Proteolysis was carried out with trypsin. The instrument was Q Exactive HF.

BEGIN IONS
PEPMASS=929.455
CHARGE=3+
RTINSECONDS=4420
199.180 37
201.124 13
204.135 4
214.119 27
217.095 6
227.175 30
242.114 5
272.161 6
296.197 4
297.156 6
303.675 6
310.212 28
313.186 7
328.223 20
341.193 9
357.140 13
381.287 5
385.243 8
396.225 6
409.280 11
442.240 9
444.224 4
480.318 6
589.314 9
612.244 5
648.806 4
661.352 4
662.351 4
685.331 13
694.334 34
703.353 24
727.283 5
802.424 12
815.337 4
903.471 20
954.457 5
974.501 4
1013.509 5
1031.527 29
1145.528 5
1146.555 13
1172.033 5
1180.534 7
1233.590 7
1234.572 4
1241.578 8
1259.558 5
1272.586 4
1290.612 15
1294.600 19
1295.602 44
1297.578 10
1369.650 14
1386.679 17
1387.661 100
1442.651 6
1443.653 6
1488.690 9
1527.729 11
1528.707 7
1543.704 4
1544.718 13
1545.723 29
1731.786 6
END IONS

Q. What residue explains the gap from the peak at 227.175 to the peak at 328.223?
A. The step is 101.048; threonine (T) has residue mass 101.048 and matches it.

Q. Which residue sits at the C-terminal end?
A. Lysine (K).

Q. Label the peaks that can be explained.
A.
* 341.193 = y3
* 442.240 = y4
* 589.314 = y5
* 703.353 = y6
* 802.424 = y7
* 903.471 = y8
* 974.501 = y9
* 1031.527 = y10
* 1146.555 = y11
* 1233.590 = y12
* 1290.612 = y13
* 1387.661 = y14
* 694.334 = y14²⁺
* 1488.690 = y15
* 1545.723 = y16
* 1180.534 = y24²⁺
* 227.175 = b2
* 328.223 = b3
* 1013.509 = y10-H2O
* 1272.586 = y13-H2O
* 1369.650 = y14-H2O
* 1527.729 = y16-H2O
* 1528.707 = y16-NH3
* 1172.033 = y24-NH3²⁺
* 310.212 = b3-H2O
* 409.280 = b4-H2O
* 480.318 = b5-H2O
* 199.180 = a2
* 201.124 = int. TV
* 214.119 = int. VN
* 242.114 = int. PGS
* 272.161 = int. TVA
* 357.140 = int. PGSN(deam)
* 385.243 = int. LTVA

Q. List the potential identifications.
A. LLTVAGNSANNWGTPGSN(deam)GATVNFTGHK
Est. probability: 0.99
Next best: n/a

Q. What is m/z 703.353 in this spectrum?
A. Assignment for m/z 703.353: y6, i.e. the last 6 residues (NFTGHK), charge 1+.